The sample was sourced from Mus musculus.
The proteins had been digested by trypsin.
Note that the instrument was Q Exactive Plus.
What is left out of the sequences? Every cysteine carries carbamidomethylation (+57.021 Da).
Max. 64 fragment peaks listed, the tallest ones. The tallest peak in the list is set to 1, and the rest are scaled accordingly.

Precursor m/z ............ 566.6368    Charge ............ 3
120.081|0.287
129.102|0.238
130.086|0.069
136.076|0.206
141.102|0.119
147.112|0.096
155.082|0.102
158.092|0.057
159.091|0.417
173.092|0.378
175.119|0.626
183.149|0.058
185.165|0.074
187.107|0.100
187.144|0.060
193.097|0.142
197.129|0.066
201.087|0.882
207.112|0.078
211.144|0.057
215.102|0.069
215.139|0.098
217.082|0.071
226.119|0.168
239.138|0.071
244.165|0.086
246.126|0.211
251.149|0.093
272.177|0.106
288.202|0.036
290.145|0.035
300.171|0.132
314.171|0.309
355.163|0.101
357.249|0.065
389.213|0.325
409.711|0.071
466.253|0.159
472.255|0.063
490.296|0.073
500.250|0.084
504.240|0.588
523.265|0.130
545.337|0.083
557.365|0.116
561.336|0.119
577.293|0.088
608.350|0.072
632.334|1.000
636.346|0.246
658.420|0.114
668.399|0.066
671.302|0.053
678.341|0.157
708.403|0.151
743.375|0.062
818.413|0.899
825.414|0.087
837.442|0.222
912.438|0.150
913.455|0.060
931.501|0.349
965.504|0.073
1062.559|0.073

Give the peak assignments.
120.08 = immonium F, 158.09 = y1-NH3, 175.12 = y1, 251.15 = b2, 490.30 = y4, 523.27 = b5, 561.34 = y5, 608.35 = a6, 636.35 = b6, 708.40 = y6, 837.44 = y7, 965.50 = y8, 1062.56 = y9

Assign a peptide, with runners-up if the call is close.
HLNSALPQEFATLTR, probability 99%

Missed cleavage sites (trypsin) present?
None were missed.

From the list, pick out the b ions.
b2, b5 and b6.